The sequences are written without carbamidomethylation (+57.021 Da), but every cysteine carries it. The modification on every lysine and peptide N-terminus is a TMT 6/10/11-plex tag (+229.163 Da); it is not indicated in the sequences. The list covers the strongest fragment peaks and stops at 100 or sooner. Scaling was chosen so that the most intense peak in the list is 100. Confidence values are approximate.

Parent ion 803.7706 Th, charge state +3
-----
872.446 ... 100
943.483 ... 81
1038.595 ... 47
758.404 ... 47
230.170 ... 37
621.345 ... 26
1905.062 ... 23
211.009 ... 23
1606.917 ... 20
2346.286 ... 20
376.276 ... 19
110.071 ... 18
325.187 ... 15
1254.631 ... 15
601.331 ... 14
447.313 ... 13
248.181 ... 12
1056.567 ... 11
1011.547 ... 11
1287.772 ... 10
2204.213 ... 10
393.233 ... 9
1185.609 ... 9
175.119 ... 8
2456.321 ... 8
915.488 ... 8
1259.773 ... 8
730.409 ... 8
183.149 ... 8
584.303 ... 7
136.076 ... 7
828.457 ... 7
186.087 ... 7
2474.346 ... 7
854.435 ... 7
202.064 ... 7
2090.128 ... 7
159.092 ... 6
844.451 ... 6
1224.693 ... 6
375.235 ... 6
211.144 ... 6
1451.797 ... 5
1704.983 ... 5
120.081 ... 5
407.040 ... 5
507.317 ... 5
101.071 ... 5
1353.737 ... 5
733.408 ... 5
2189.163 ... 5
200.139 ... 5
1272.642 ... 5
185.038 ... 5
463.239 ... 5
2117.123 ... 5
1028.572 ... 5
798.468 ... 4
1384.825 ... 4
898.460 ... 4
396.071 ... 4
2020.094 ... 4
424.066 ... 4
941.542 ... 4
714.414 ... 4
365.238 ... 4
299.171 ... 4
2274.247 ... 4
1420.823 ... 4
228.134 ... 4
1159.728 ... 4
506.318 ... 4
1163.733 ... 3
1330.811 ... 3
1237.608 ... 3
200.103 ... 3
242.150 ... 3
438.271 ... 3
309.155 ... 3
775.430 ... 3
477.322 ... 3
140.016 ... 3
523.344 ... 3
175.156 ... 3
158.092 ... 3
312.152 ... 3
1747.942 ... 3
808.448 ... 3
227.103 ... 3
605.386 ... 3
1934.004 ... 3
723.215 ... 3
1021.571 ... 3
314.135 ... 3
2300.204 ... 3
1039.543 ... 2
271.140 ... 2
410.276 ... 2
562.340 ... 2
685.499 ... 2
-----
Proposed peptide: YLDHNALESVPLNLPESLR
Estimated probability: 99%
Runners-up: none close
Modified residues: only the fixed ones | Chemical formula: C105[13C]4H174N27[15N]O33 | Matched intensity: 62% | Bonds covered: 16 of 18 | From protein: Mimecan (OGN, P20774) | Residues: 219-237 | Protein's organism: Homo sapiens | Cleavage: one end was not made by the enzyme | Residues whose order the peaks leave open: P15-E16, S17-L18
Fragment annotation:
| m/z | ion |
|---|---|
| 110.071 | immonium H |
| 136.076 | immonium Y |
| 158.092 | y1-NH3 |
| 175.119 | y1 |
| 183.149 | internal PL-CO |
| 186.087 | internal NA |
| 200.139 | internal LN-CO |
| 211.144 | internal PL |
| 227.103 | internal PE |
| 228.134 | internal LN |
| 230.170 | intact tag |
| 299.171 | internal NAL |
| 314.135 | internal PES |
| 325.187 | internal PLN |
| 365.238 | a1 |
| 375.235 | y3 |
| 393.233 | b1 |
| 438.271 | internal PLNL |
| 463.239 | b6-H2O^2 |
| 506.318 | b2 |
| 584.303 | y5-NH3 |
| 601.331 | y5 |
| 621.345 | b3 |
| 714.414 | y6 |
| 730.409 | a4 |
| 758.404 | b4 |
| 828.457 | y7 |
| 844.451 | a5 |
| 854.435 | b5-H2O |
| 872.446 | b5 |
| 915.488 | a6 |
| 941.542 | y8 |
| 943.483 | b6 |
| 1021.571 | y9-NH3 |
| 1028.572 | a7 |
| 1038.595 | y9 |
| 1039.543 | b7-NH3 |
| 1056.567 | b7 |
| 1185.609 | b8 |
| 1224.693 | y11 |
| 1254.631 | b9-H2O |
| 1272.642 | b9 |
| 1353.737 | y12 |

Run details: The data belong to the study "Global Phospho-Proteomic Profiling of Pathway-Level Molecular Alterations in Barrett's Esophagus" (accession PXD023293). The sample derives from Homo sapiens. For digestion, trypsin was used. Measured on Q Exactive HF-X. The peak lists were processed by MaxQuant, which moves fragments of known charge to their 1+ m/z.